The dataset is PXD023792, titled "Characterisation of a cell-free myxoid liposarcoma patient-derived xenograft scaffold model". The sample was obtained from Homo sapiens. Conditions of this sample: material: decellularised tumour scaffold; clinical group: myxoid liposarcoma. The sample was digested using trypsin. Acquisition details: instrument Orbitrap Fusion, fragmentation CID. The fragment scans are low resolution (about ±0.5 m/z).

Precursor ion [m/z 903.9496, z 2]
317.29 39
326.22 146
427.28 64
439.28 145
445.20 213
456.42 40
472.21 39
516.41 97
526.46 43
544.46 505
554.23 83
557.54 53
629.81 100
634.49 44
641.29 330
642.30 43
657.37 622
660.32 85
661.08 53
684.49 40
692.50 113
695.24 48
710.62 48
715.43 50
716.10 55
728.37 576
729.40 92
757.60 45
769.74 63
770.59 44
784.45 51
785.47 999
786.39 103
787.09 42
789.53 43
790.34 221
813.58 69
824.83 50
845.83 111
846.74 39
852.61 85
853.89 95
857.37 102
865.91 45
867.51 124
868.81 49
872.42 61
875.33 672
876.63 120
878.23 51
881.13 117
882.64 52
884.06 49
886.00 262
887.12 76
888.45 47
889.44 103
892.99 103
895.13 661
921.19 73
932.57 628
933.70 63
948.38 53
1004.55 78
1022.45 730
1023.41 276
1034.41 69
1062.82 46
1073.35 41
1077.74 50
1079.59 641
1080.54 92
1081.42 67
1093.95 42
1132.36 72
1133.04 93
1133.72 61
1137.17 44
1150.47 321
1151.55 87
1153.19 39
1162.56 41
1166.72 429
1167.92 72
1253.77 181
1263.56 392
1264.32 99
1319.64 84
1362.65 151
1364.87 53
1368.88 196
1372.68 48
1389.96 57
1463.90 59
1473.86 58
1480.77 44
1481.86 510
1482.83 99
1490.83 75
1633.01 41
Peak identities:
m/z 326.22: y2
m/z 439.28: y3
m/z 554.23: y4
m/z 641.29: y5
m/z 728.37: y6
m/z 875.33: y7
m/z 1022.45: y8
m/z 1150.47: y9
m/z 1263.56: y10
m/z 1362.65: y11
m/z 1490.83: y12
m/z 317.29: b1
m/z 445.20: b2
m/z 544.46: b3
m/z 657.37: b4
m/z 785.47: b5
m/z 932.57: b6
m/z 1079.59: b7
m/z 1166.72: b8
m/z 1253.77: b9
m/z 1481.86: b11
m/z 857.37: y7-18
m/z 427.28: b2-18
m/z 526.46: b3-18
m/z 1463.90: b11-18
m/z 516.41: a3
m/z 757.60: a5
m/z 895.13: parent-18(2+)
m/z 642.30: y5 isotope
m/z 729.40: y6 isotope
m/z 786.39: b5 isotope
m/z 933.70: b6 isotope
m/z 1023.41: y8 isotope
m/z 1080.54: b7 isotope
m/z 1151.55: y9 isotope
m/z 1482.83: b11 isotope
Top hit: (tmt)-SQVLQFFSSDIC(triox)R 0.90
Modifications: a TMT 6/10/11-plex tag on the N-terminus and trioxidation on C12; Theoretical neutral mass: 1805.8821 Da; Intensity explained: 69%; Bonds covered: 11 of 12; From protein: Platelet glycoprotein 4 (CD36, P16671); Species: Homo sapiens; Residues whose order the peaks leave open: C12-R13